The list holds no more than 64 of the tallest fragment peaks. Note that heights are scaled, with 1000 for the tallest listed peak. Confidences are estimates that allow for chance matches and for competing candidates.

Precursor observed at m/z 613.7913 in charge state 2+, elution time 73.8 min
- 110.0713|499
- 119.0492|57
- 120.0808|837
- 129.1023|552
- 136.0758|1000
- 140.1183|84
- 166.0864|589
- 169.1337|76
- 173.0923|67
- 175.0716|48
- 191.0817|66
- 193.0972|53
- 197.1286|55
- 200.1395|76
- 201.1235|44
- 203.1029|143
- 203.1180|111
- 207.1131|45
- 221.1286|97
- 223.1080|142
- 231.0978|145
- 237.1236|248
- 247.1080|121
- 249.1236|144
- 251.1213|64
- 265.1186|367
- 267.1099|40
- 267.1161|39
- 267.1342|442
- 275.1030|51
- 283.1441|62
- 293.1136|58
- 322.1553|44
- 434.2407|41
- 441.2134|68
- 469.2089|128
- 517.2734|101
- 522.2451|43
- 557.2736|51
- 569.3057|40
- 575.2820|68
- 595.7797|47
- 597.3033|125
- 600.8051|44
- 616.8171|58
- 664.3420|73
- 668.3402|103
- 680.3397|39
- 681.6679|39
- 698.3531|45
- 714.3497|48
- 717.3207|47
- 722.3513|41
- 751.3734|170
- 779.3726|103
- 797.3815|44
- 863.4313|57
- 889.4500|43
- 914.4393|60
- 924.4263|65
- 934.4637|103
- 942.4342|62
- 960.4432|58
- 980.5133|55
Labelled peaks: 166.0864 (y1 +F) | 267.1342 (y2 +T) | 863.4313 (y7) | 934.4637 (y8 +A) | 293.1136 (b2 +EY) | 797.3815 (b7) | 960.4432 (b8 +Y) | 249.1236 (y2-H2O) | 469.2089 (y4-H2O) | 717.3207 (y6-H2O) | 275.1030 (b2-H2O) | 575.2820 (b5-H2O) | 722.3513 (b6-H2O) | 779.3726 (b7-H2O) | 942.4342 (b8-H2O) | 522.2451 (b9-H2O++) | 265.1186 (a2) | 200.1395 (int(AK)) | 434.2407 (int(KTFG)) | 120.0808 (immonium F) | 136.0758 (immonium Y)
Proposed peptide: EYAKTFGYTF [99%]
Modified residues: none
Chemical formula: C60H79N11O17
Error: +2.0 ppm
Explained intensity: 51%
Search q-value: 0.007
From protein: Meiosis regulator and mRNA stability factor 1 (MARF1, Q9Y4F3)
Order not shown by the fragments: E1-Y2, K4-G7

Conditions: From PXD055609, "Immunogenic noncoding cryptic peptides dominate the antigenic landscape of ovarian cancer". The material is from Homo sapiens. Sample conditions: clinical group: metastatic ovarian cancer; extract: HLA class I immunopeptidome. The peptides were measured without protease digestion. Acquisition: HCD on Orbitrap Eclipse.